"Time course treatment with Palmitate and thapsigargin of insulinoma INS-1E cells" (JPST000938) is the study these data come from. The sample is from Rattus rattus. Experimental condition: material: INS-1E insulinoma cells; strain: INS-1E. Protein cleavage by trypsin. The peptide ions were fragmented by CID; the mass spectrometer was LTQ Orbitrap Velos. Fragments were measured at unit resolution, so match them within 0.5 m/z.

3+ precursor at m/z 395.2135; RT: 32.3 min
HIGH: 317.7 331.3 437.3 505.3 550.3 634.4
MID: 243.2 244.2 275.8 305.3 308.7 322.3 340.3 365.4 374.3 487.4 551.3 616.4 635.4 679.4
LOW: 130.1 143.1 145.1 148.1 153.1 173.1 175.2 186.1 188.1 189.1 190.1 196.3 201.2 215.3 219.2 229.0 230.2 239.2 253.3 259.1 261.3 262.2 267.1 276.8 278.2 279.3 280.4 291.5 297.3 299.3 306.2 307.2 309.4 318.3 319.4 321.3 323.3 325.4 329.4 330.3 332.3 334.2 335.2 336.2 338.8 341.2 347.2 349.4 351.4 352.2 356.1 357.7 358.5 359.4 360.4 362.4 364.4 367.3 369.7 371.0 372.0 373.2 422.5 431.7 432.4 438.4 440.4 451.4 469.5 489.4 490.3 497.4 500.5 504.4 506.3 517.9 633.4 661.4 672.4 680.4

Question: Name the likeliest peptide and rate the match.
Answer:
1. (itraq8)-SIELDM(ox)R (0.98)

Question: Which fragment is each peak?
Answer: 175.2 (y(1)) | 275.8 (y(4)++) | 322.3 (y(2)) | 340.3 (y(5)++) | 365.4 (b(4)-H2O++) | 374.3 (b(4)++) | 437.3 (y(3)) | 438.4 (y(3) iso1) | 487.4 (b(2)-H2O) | 505.3 (b(6)++ or b(2)) | 550.3 (y(4)) | 551.3 (y(4) iso1) | 616.4 (b(3)-H2O) | 634.4 (b(3)) | 635.4 (b(3) iso1) | 661.4 (y(5)-H2O) | 679.4 (y(5)) | 680.4 (y(5) iso1)

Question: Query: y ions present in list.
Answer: y1, y2, y3, y4 and y5.